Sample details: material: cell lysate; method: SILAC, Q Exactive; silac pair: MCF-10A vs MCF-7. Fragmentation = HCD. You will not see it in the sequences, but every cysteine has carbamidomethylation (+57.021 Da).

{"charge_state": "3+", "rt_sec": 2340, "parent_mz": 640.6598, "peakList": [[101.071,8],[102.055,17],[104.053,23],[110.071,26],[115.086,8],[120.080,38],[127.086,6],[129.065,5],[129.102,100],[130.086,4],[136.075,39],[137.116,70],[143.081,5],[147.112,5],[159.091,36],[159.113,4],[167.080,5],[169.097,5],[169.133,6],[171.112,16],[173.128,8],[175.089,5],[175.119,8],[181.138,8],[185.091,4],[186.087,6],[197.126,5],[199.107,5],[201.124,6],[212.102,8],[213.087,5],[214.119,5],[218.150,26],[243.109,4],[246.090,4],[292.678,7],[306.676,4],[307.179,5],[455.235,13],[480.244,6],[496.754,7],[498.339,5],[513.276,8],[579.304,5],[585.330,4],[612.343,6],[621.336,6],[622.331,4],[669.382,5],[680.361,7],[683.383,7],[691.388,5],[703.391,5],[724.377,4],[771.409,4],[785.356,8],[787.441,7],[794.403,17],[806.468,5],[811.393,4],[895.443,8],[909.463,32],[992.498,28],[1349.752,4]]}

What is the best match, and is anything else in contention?
AAKNQVAMNPTNTVFDAK - firm

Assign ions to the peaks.
mz,ion
129.10,y1-H2O
120.08,imm. F
992.50,y9
218.15,y2
104.05,imm. M
794.40,y7
513.28,b5
115.09,a2
895.44,y8
101.07,imm. Q
683.38,b7
496.75,y9^2
680.36,y6
480.24,y4
201.12,y2-NH3
612.34,b6
127.09,b3-H2O^2
579.30,y5
143.08,b2
147.11,y1
306.68,b6^2
130.09,y1-NH3

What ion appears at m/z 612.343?
m/z 612.343: b6, the first 6 residues (AAKNQV), charge 1+.